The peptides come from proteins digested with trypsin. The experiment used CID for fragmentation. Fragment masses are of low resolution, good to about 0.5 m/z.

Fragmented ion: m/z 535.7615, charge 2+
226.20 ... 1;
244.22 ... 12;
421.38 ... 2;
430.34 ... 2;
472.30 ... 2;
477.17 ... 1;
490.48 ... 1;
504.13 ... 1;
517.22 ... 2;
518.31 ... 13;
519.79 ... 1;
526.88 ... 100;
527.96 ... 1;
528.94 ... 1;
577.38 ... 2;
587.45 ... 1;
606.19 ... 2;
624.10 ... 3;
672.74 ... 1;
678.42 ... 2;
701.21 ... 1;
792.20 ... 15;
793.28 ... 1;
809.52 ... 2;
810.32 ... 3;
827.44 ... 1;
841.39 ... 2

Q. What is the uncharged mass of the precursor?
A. 1069.508 Da = 2 × (m/z − 1.00728).

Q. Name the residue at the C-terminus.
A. Lysine [K].

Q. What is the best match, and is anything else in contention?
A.
1. QTYTM[Oxidation]SVPK | 99%

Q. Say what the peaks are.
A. 244.22 is y2; 421.38 is y7^2; 430.34 is y4; 526.88 is precursor-H2O^2; 809.52 is b7-H2O; 810.32 is b7-NH3; 827.44 is b7; 841.39 is y7

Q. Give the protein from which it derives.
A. Chloride intracellular channel protein 4 (A0A7L7T088), residues 260 to 268; the same sequence is also encoded elsewhere (other genes: 2).